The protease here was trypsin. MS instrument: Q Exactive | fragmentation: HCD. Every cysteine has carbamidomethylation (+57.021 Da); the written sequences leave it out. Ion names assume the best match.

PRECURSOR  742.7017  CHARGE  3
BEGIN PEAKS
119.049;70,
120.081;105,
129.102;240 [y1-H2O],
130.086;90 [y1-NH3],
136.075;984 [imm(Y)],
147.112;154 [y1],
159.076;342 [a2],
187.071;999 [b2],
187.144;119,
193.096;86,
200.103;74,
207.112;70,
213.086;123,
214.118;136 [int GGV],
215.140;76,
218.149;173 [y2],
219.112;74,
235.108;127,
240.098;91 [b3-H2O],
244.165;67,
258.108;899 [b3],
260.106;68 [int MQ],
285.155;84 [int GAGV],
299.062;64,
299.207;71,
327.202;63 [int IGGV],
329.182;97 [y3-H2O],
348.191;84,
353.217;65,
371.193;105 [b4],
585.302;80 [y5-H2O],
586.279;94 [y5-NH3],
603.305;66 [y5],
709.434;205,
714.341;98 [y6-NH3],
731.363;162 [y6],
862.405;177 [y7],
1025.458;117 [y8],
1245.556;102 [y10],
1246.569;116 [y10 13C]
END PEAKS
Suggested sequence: DAAIGGVLGAGVGYYMQQQEAK (highly likely, 90%)
Formula: C97H152N26O32S; Precursor error: +2.1 ppm; Matched intensity: 79%; Backbone bonds with an ion: 10 of 21; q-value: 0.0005; Order taken from the database: D1-A2, G5-V12, G13-Y14, Q18-E20